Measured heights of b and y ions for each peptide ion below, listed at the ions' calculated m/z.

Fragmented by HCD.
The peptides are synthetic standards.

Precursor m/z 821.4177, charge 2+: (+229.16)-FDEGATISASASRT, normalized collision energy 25
377.239 : 29 [b1], 492.266 : 100 [b2], 521.268 : 5 [y5], 592.305 : 5 [y6], 621.308 : 38 [b3], 678.330 : 7 [b4]
679.337 : 19 [y7], 749.367 : 22 [b5], 761.889 : 98 [b13++], 792.421 : 13 [y8], 850.414 : 14 [b6], 893.469 : 14 [y9]
963.498 : 17 [b7], 964.506 : 10 [y10], 1021.527 : 32 [y11], 1050.531 : 9 [b8], 1150.570 : 60 [y12], 1265.597 : 21 [y13]

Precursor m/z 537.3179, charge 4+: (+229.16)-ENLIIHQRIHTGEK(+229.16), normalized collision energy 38
359.213 : 12 [b1], 376.276 : 53 [y1], 400.727 : 2 [y5++], 411.914 : 4 [b8+++], 445.588 : 23 [y9+++], 457.269 : 2 [y6++]
473.256 : 67 [b2], 483.283 : 4 [y10+++], 495.295 : 7 [b10+++], 505.318 : 13 [y2], 535.319 : 14 [y7++], 539.316 : 3 [b7++]
562.340 : 29 [y3], 586.340 : 100 [b3], 599.349 : 51 [y8++], 617.367 : 16 [b8++], 663.387 : 22 [y4], 667.878 : 97 [y9++]
673.909 : 5 [b9++], 699.424 : 58 [b4], 724.420 : 69 [y10++], 742.438 : 9 [b10++], 780.962 : 4 [y11++], 800.446 : 5 [y5]
812.508 : 19 [b5], 885.994 : 2 [b13++]

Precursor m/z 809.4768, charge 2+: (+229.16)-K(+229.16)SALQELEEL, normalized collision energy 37
132.102 : 5 [y1], 261.145 : 1 [y2], 493.824 : 44 [b5++], 558.345 : 100 [b6++], 587.428 : 5 [b1], 614.887 : 30 [b7++]
674.460 : 3 [b2], 679.408 : 28 [b8++], 743.930 : 8 [b9++], 745.497 : 6 [b3], 858.581 : 7 [b4], 986.640 : 6 [b5]
1115.682 : 7 [b6], 1228.767 : 1 [b7]

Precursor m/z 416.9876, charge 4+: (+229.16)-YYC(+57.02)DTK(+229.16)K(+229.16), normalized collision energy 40
367.270 : 28 [y2++], 376.276 : 100 [y1], 393.234 : 4 [b1], 417.794 : 88 [y3++], 475.308 : 75 [y4++], 555.323 : 56 [y5++]
556.297 : 69 [b2]

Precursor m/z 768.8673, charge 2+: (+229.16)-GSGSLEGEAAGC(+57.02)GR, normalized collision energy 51
175.119 : 52 [y1], 232.140 : 21 [y2], 287.192 : 31 [b1], 374.224 : 26 [b2], 392.171 : 8 [y3], 431.245 : 31 [b3]
449.193 : 12 [y4], 518.277 : 100 [b4], 520.230 : 10 [y5], 591.267 : 25 [y6], 631.361 : 48 [b5], 720.309 : 3 [y7]
760.404 : 33 [b6], 777.331 : 17 [y8], 817.425 : 34 [b7], 906.373 : 2 [y9], 946.468 : 18 [b8], 1017.505 : 3 [b9]

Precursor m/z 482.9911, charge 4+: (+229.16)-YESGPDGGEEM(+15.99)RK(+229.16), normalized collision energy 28
340.210 : 3 [y3++], 376.276 : 2 [y1], 404.731 : 2 [y4++], 421.878 : 100 [y9+++], 440.885 : 20 [y10+++], 469.252 : 1 [y5++]
469.896 : 6 [y11+++], 497.763 : 7 [y6++], 522.276 : 41 [b2], 526.274 : 38 [y7++], 583.787 : 42 [y8++], 609.308 : 13 [b3]
632.314 : 42 [y9++], 660.824 : 13 [y10++], 666.330 : 20 [b4], 704.340 : 17 [y11++]